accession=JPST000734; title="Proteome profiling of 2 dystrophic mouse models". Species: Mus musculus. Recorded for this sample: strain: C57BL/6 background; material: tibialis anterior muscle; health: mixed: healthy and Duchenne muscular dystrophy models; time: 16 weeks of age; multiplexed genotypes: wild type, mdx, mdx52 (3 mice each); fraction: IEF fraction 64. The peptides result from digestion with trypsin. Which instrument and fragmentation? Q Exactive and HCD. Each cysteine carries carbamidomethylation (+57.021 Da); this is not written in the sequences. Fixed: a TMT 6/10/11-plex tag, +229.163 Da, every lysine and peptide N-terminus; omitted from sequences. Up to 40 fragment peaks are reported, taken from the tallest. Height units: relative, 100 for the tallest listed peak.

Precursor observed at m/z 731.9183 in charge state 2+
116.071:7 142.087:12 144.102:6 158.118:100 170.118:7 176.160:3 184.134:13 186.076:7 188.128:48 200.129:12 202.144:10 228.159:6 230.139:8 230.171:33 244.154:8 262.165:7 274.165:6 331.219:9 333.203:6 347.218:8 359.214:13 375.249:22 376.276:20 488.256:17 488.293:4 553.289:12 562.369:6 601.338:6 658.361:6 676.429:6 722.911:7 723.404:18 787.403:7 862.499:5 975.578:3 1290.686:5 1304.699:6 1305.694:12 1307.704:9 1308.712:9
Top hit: EELGEGSRK - confident, 99%
Modified residues: only the fixed ones | Formula: C56[13C]8H109N15[15N]2O21 | Monoisotopic mass: 1461.8193 Da | Error: +1.9 ppm | Explained intensity: 30% | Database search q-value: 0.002 | Precursor neutral mass: 1461.822 Da
Matched peaks:
  230.171 tag ion
  376.276 y1
  723.404 precursor-NH3 2+
  488.256 b2
  359.214 b1
  331.219 a1
  787.403 b5
  722.911 precursor-H2O 2+
  601.338 b3
  676.429 y4
  658.361 b4
  862.499 y6
  488.293 y7 2+
  975.578 y7